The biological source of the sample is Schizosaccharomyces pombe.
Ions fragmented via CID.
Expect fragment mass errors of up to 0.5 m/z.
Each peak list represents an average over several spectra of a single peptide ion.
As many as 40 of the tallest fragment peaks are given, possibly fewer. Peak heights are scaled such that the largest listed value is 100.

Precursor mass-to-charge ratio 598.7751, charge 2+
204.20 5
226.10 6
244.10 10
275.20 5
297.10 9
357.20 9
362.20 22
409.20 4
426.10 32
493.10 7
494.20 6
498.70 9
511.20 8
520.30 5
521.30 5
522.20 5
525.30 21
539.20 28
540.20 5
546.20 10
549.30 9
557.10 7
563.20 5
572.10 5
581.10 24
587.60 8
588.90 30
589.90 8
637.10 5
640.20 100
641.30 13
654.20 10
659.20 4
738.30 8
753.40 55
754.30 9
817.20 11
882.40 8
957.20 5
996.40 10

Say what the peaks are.
y2 = 204.20, y3 = 275.20, y4 = 362.20, y5 = 525.30, y6 = 640.20, y7 = 753.40, y8 = 882.40, y9 = 996.40, y9++ = 498.70, b5 = 557.10, b3-H2O = 297.10, b4-H2O = 426.10, b5-H2O = 539.20, b6-H2O = 654.20, y6 M+1 = 641.30, y7 M+1 = 754.30

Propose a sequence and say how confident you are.
1) EANEIDYSAGK (prob. 99%)

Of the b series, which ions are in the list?
b5.

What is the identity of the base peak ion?
The peak at m/z 640.20 is assigned to y6, which represents the last 6 residues (DYSAGK), charge 1+.

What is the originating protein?
Aspartate--tRNA ligase, cytoplasmic (dps1, O74407), residues 65 to 75.

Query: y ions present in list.
y2, y3, y4, y5, y6, y7, y8 and y9.